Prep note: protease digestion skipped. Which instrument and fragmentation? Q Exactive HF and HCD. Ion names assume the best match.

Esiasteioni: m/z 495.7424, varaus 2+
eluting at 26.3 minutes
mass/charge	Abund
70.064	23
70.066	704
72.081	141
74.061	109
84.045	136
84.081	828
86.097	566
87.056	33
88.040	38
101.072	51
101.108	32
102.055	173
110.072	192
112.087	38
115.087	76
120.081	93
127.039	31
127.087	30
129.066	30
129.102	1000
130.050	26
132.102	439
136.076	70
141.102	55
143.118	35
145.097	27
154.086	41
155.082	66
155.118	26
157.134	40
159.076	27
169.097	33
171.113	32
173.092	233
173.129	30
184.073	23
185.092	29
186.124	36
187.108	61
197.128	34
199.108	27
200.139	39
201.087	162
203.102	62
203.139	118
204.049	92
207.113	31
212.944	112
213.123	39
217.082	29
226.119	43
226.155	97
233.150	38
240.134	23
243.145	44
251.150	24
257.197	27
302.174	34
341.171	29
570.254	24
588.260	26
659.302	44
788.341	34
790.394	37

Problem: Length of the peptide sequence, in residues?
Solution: It has 9 residues.

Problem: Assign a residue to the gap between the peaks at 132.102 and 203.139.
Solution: The observed gap, 71.037, agrees with the residue mass of alanine (A), 71.037.

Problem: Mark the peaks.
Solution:
* 132.102 = y1 +L
* 203.139 = y2 +A
* 790.394 = y7
* 201.087 = b2 +AE
* 659.302 = b6
* 788.341 = b7 +E
* 173.092 = a2
* 84.045 = imm E-H2O
* 84.081 = imm K-NH3
* 86.097 = imm L/I
* 87.056 = imm N
* 101.108 = imm K
* 102.055 = imm E

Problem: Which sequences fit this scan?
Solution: AENKESEAL
P(correct): 85%

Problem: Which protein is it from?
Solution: DNA repair endonuclease XPF (ERCC4, Q92889), residues 393 to 401.